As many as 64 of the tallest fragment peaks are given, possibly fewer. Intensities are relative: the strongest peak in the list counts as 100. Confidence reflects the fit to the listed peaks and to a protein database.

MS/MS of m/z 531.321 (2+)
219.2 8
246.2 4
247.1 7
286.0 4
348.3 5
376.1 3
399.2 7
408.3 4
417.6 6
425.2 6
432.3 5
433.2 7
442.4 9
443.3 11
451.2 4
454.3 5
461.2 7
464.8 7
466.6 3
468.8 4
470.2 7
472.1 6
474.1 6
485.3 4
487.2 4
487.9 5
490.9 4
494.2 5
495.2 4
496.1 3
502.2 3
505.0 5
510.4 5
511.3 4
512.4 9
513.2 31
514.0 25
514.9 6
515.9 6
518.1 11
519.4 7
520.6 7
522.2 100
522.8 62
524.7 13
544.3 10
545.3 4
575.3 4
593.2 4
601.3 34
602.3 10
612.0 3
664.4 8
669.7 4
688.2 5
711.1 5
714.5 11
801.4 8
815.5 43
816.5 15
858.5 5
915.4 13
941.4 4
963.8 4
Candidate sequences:
* VFTLGGLQVK (0.99)
Modifications: none
Bond coverage: 7 of 9
Peak assignments:
522.2 → precursor-H2O(2+)
815.5 → y8
601.3 → y6
816.5 → b8
915.4 → b9
443.3 → b4-H2O
714.5 → y7
602.3 → y6 isotope
544.3 → y5
219.2 → a2
247.1 → b2
461.2 → b4
433.2 → a4
348.3 → b3
545.3 → y5 isotope
487.2 → y4
246.2 → y2
575.3 → b6

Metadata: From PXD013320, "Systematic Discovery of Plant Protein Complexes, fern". The sample under study is from Ceratopteris richardii. Experimental condition: run type: fraction series; material: frond extract; extract: native extract, size exclusion chromatography. The digestion used trypsin. The instrument in this experiment was Orbitrap Fusion. Fragment masses are of low resolution, good to about 0.5 m/z.